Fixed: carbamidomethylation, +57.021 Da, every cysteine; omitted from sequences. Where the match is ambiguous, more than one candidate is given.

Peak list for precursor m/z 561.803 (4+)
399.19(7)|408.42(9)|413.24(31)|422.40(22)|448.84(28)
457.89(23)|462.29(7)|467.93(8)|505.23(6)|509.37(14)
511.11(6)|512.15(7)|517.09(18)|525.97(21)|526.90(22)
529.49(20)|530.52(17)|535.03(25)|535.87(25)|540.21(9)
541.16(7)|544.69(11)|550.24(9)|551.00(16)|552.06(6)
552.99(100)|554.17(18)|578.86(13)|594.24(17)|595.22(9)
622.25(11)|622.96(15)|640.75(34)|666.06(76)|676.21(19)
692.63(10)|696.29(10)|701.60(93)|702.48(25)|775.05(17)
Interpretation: TVHGAETFASSVVINDEVIKK
Confidence: 0.90
Bonds covered: 5 of 20; Protein match: Acetate kinase (ackA, A0AAC9QVB0); Protein's organism: Eubacterium limosum; Measured neutral mass: 2243.183 Da
Fragment ions:
y9++: 529.49
y10++: 578.86
y12++: 666.06
y13++: 701.60
y14++: 775.05
b7: 696.29
b8++: 422.40
b9++: 457.89

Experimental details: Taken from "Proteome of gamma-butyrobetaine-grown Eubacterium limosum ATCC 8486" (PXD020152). The biological source of the sample is Eubacterium limosum. Experimental condition: strain: ATCC 8486; genome: CP019962.1; material: cells; treatment: gamma-butyrobetaine as growth substrate; dose: 50 mM; medium: defined anaerobic low salt medium. Protein digestion was performed with trypsin. The instrument used was Orbitrap Fusion. Low-resolution MS/MS; allow 0.5 m/z on fragment masses.